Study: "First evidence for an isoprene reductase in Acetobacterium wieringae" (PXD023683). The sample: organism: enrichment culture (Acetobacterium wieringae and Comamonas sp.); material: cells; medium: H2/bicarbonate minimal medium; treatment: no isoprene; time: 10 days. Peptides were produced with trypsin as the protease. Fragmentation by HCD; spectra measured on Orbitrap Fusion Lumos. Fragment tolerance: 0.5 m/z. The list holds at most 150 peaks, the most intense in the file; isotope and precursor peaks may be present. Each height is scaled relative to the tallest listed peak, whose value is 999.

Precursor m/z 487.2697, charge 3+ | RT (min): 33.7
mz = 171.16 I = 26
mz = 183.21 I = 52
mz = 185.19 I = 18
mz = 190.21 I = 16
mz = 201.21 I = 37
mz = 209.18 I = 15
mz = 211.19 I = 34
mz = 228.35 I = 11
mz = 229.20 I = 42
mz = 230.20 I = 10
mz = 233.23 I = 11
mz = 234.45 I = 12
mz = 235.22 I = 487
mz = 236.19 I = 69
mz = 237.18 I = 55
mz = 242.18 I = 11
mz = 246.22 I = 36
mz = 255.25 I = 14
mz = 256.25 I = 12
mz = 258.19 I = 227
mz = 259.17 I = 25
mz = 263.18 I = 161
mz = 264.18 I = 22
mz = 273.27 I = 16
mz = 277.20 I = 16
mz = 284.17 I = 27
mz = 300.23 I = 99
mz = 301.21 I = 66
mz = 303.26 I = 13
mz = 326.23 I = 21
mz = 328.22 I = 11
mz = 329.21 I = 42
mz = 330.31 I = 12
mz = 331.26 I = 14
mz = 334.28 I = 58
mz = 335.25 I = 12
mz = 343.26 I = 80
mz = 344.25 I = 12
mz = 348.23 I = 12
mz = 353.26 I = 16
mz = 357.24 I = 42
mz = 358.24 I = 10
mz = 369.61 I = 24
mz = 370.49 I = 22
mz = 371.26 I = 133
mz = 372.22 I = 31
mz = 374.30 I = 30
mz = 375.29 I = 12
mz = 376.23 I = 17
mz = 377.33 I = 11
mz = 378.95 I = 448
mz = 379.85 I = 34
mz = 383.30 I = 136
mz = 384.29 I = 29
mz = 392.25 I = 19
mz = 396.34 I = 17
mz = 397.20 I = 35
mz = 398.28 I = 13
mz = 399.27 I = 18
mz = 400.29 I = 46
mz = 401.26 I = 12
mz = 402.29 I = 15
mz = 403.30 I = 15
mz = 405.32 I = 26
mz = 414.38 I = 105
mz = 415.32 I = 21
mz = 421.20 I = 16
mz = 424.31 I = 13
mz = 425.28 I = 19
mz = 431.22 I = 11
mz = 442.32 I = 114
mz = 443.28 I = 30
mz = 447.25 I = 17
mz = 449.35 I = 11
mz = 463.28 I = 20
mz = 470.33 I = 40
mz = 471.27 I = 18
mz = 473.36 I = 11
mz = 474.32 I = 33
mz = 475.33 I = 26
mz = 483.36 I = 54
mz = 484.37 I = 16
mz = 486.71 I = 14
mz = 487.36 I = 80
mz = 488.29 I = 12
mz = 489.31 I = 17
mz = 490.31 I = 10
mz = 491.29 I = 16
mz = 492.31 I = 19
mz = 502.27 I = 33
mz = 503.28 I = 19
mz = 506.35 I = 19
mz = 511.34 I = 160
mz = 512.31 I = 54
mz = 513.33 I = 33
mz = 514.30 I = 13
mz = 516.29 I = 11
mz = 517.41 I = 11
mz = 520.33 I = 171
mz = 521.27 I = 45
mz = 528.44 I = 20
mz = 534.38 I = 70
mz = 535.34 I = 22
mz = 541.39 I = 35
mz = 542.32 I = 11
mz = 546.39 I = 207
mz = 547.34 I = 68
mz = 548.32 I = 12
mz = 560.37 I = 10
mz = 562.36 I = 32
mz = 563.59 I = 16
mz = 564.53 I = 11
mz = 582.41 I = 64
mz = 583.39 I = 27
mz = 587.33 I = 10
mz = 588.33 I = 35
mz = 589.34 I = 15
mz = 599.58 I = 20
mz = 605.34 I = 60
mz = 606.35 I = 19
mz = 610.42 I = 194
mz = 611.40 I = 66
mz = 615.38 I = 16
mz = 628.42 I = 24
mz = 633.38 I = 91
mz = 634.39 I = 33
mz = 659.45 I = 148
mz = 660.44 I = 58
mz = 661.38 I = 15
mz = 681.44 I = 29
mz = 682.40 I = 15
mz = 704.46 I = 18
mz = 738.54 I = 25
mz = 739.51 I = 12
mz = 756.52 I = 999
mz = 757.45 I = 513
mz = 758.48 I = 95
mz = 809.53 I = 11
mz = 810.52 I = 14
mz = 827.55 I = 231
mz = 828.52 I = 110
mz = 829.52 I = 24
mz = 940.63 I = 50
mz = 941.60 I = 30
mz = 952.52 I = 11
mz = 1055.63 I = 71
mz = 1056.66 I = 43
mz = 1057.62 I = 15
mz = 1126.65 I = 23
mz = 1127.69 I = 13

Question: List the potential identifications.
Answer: YVAADLAPLYHVK 0.99

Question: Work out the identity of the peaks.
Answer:
ion	m/z
y6	756.52
y6 isotope	757.45
a2	235.22
y6++	378.95
y7	827.55
y4	546.39
b5	520.33
b2	263.18
y5	659.45
y3	383.30
y7 isotope	828.52
y7++	414.38
b6	633.38
y9	1055.63
y4 isotope	547.34
b3	334.28
y5 isotope	660.44
y8	940.63
b5 isotope	521.27
y9 isotope	1056.66
y2-NH3	229.20
y2	246.22
b6 isotope	634.39
b5-H2O	502.27
y8 isotope	941.60
y3 isotope	384.29
y10	1126.65
y10 isotope	1127.69